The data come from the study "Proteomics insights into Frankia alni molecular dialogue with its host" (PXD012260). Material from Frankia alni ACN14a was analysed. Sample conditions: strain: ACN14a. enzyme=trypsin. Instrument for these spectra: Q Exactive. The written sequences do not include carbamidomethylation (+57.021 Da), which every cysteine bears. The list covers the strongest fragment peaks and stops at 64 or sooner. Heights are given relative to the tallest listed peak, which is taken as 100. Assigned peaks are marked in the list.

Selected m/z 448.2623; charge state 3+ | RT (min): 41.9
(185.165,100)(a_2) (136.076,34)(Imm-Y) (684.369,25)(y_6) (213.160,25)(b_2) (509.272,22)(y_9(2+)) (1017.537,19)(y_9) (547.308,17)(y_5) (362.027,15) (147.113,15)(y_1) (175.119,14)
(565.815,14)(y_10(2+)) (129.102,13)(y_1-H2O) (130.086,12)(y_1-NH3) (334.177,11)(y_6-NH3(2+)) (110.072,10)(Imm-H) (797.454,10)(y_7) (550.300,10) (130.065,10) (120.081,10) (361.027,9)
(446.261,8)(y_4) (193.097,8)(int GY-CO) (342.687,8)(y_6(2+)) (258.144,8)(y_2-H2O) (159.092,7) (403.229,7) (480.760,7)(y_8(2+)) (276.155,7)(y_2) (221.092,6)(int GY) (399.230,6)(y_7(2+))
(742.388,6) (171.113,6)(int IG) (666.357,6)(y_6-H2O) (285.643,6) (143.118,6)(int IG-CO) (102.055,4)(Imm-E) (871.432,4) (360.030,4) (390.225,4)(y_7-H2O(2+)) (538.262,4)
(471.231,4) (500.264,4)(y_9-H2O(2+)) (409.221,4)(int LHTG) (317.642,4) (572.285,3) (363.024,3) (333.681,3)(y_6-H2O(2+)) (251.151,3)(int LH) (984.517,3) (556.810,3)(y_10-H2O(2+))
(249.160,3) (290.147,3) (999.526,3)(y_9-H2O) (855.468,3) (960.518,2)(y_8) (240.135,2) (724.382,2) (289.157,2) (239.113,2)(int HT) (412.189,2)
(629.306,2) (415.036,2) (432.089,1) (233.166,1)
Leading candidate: LVIGYLHTGIEK
Confidence: secure, 99%
Modifications: none
Calculated mass: 1341.7656 Da
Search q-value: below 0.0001
Source protein: NADH-quinone oxidoreductase subunit D (nuoD, Q0RRW5)
Location: 100-111
Organism: Frankia alni
Observed mass: 1341.765 Da
Order taken from the database: L1-V2, G9-I10